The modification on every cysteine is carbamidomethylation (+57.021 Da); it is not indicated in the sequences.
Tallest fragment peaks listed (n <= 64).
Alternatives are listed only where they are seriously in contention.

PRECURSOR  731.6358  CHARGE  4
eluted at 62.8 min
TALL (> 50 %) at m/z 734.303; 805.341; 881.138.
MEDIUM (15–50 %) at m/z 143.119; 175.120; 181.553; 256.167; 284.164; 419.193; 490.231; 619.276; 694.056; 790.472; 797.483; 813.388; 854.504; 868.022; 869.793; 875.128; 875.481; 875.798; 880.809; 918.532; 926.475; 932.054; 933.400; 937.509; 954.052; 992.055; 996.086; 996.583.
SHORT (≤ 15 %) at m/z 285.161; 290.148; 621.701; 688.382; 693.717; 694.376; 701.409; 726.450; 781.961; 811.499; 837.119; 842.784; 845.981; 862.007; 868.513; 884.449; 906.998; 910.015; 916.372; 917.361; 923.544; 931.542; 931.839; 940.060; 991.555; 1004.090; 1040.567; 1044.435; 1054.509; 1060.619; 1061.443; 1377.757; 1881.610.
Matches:
#1 [Acetyl]-AGLNSLEAVKRKIQALQQQADEAEDR: 98%
Modifications: acetylation on the N-terminus | Formula: C122H207N39O44 | Precursor error: -0.6 ppm | Intensity explained: 53% | Bonds covered: 13 of 25 | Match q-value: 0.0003 | From protein: Tropomyosin alpha-4 chain (TPM4, P67936) | Protein's organism: Homo sapiens
Identified fragments: 175.120 y1, 290.148 y2, 419.193 y3, 490.231 y4, 619.276 y5, 734.303 y6, 805.341 y7, 933.400 y8, 842.784 y22³⁺, 880.809 y23³⁺, 937.509 y25³⁺, 284.164 b3, 868.022 b16²⁺, 932.054 b17²⁺, 621.701 b17³⁺, 996.086 b18²⁺, 916.372 y8-NH3, 1044.435 y9-NH3, 923.544 b17-NH3²⁺, 256.167 a3, 285.161 internal GLN, 881.138 y23³⁺ iso1, 996.583 b18²⁺ iso1

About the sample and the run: organism=Homo sapiens. Recorded for this sample: strain: HAP1; material: cells; genotype: ADO knockout, transfected with JUNB-FLAG plasmid; health: chronic myelogenous leukemia derived cell line; treatment: non-targeting control siRNA; dose: 25 nM siRNA; medium: IMDM; extract: JUNB-FLAG immunoprecipitation (Flag-Trap), Arg-C digest. Fragmentation: HCD; instrument: Orbitrap Eclipse.